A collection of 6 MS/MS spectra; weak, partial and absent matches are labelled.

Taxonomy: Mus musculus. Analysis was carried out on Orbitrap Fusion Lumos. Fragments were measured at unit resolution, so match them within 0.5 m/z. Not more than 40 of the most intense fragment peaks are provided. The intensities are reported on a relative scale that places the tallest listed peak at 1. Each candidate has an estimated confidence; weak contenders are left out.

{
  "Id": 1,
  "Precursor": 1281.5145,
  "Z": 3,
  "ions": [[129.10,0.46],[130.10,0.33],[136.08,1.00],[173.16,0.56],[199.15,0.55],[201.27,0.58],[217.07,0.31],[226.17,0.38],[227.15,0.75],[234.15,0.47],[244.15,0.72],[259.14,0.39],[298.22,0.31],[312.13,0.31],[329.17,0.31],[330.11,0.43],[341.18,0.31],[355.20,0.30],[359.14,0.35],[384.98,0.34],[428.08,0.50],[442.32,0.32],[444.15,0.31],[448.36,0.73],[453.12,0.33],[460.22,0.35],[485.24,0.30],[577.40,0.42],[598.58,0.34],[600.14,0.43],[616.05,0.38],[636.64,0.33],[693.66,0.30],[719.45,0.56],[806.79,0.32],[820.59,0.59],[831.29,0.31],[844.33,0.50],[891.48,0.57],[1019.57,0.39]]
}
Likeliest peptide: none found

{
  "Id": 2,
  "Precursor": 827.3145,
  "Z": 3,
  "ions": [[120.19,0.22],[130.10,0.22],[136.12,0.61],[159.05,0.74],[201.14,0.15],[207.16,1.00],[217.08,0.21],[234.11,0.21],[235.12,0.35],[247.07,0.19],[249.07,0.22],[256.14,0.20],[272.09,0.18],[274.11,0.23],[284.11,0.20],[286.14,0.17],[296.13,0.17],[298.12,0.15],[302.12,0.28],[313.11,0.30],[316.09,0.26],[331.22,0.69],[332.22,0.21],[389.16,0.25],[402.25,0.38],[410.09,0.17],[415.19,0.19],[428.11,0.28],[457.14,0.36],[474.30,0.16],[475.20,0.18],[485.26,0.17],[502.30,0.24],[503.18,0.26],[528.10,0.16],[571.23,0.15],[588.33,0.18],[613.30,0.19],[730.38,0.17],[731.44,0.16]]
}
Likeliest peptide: none found

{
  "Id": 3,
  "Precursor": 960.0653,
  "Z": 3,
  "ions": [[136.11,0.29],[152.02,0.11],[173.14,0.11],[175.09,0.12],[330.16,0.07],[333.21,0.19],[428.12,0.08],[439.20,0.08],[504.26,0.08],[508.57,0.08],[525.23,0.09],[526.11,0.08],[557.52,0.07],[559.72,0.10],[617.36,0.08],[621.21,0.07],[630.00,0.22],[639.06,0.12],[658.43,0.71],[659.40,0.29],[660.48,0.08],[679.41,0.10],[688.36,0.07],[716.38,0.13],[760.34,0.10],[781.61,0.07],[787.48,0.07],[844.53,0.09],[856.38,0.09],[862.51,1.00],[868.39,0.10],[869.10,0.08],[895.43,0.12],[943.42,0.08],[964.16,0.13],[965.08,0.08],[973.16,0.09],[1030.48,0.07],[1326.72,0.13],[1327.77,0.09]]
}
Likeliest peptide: unassigned

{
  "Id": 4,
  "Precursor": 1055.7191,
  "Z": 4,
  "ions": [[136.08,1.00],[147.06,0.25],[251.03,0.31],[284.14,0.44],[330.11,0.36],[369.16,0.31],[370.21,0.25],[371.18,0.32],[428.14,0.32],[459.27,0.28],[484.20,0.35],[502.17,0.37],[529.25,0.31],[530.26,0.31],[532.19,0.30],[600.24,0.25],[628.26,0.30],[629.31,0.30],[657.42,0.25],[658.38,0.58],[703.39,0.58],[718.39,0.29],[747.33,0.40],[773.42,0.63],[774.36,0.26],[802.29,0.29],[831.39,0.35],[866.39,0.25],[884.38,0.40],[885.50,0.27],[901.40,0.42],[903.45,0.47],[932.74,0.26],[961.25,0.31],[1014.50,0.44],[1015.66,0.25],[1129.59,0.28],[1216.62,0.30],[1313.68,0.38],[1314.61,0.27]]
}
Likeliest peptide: unassigned

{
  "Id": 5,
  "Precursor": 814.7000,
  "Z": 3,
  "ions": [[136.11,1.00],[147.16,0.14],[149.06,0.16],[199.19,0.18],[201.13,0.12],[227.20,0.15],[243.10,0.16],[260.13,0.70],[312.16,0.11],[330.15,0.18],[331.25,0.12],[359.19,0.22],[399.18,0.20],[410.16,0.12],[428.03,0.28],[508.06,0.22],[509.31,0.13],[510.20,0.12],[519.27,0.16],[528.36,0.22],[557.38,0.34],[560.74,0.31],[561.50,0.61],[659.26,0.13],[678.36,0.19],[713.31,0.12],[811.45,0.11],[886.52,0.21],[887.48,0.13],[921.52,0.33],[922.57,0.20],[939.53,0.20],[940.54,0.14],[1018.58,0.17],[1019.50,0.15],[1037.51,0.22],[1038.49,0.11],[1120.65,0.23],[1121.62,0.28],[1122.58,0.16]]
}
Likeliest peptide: no peptide assigned

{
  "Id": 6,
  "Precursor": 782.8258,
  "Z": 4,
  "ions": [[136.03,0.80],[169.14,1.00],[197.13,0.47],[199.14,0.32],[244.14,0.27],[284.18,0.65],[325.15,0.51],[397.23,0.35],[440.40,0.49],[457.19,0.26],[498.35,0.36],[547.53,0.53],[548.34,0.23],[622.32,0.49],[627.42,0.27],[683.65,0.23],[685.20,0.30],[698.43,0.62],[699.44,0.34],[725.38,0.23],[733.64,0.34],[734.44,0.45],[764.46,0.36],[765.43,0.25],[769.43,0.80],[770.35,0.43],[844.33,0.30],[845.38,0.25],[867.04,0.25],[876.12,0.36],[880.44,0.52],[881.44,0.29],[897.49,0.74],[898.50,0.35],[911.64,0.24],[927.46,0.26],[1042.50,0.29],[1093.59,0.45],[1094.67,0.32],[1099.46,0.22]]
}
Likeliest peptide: TPEEHGLYDGS(ph)TDEES(ph)GAPVQAAETLHK
Confidence: about even
Next best: TPEEHGLYDGST(ph)DEES(ph)GAPVQAAETLHK [less likely]; TPEEHGLYDGS(ph)T(ph)DEESGAPVQAAETLHK [less likely]
Labelled peaks under the best match: 136.03 [imm Y], 199.14 [b2+], 284.18 [y2+], 397.23 [y3+], 457.19 [b4+], 498.35 [y4+], 547.53 [y10++], 627.42 [y5+], 698.43 [y6+], 699.44 [y6+ iso1], 764.46 [b7+], 769.43 [y7+], 770.35 [y7+ iso1], 897.49 [y8+], 898.50 [y8+ iso1], 927.46 [b8+], 1042.50 [b9+], 1093.59 [y10+], 1094.67 [y10+ iso1], 1099.46 [b10+]